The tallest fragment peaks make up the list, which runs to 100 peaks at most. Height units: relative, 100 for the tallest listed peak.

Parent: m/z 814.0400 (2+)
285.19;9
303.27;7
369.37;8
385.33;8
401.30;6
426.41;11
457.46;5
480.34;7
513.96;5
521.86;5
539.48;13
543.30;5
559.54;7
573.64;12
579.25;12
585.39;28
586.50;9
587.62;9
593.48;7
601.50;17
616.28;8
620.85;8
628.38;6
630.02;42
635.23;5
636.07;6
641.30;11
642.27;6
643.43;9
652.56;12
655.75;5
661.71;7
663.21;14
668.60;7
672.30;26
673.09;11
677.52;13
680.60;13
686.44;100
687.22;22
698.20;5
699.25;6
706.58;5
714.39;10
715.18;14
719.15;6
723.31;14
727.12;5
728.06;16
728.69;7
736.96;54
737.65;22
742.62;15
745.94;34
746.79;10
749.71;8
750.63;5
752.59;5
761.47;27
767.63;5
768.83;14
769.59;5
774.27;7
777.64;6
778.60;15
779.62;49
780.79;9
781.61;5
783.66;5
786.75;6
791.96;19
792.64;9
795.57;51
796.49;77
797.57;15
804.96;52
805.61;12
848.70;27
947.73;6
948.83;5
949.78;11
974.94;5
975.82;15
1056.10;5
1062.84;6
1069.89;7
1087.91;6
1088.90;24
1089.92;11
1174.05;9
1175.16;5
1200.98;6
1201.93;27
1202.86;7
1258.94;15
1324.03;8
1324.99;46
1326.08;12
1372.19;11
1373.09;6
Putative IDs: {"K[Label:13C(6)15N(2)]R[Label:13C(6)15N(4)]PATAK[Label:13C(6)15N(2)]PVLLGITK[Label:13C(6)15N(2)]": "99%"}
Elemental formula: C49[13C]24H133N11[15N]10O18; Theoretical neutral mass: 1626.0646 Da; Error: +0.5 ppm; Intensity explained: 44%; Backbone bonds with an ion: 10 of 14; Residues the ladder does not order: P3-A4, T5-A6, P8-V9, T14-K15
Peak labels: 369.37 y3, 426.41 y4, 539.48 y5, 652.56 y6, 848.70 y8, 579.25 y11(2+), 1324.99 y13, 663.21 y13(2+), 745.94 y14(2+), 303.27 b2, 643.43 b6, 779.62 b7, 975.82 b9, 1088.90 b10, 1201.93 b11, 601.50 b11(2+), 1258.94 b12, 630.02 b12(2+), 686.44 b13(2+), 947.73 a9, 736.96 b14(2+) or y14-H2O(2+), 804.96 precursor-H2O(2+), 780.79 b7 13C, 1089.92 b10 13C, 1202.86 b11 13C, 1326.08 y13 13C

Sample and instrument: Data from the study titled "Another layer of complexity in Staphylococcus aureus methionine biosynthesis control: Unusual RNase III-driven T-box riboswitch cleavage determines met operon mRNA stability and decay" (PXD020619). The sample was obtained from Staphylococcus aureus subsp. aureus str. Newman. The protease used was trypsin. Ion dissociation was performed by CID. Expect fragment mass errors of up to 0.5 m/z.